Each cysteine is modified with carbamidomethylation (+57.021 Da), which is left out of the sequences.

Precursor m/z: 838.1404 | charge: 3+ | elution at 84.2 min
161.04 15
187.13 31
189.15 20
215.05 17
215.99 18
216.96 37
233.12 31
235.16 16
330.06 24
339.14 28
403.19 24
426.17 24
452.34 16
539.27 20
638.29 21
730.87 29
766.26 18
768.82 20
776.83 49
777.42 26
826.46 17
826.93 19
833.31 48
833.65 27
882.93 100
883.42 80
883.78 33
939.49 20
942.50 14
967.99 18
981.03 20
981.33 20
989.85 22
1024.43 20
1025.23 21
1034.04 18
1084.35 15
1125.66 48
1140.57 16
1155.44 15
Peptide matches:
1) LPLQSVKMLDVRGDIVLTSVDTL | 99%
Calculated monoisotopic mass: 2511.3982 Da | Mass error: +0.5 ppm | Share of listed intensity explained: 45% | Bonds covered: 12 of 22 | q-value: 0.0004 | Observed mass: 2511.399 Da | Residues the ladder does not order: L1-Q4, M8-D10, V11-D14, V20-D21, T22-L23
Peak identities:
233.12,y2 +TL
452.34,b4
539.27,b5 +S
638.29,b6 +V
766.26,b7 +K
1125.66,b10 +MLD
776.83,b14^2
833.31,b15^2 +I
882.93,b16^2 +V
939.49,b17^2 +L
989.85,b18^2 +T
1034.04,b19^2 +S
1140.57,b21^2 +VD
330.06,y3-H2O
942.50,y9-H2O
981.03,b18-H2O^2

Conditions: The peptides result from digestion with trypsin. Peptide fragmentation: HCD. Fragment tolerance: 0.5 m/z.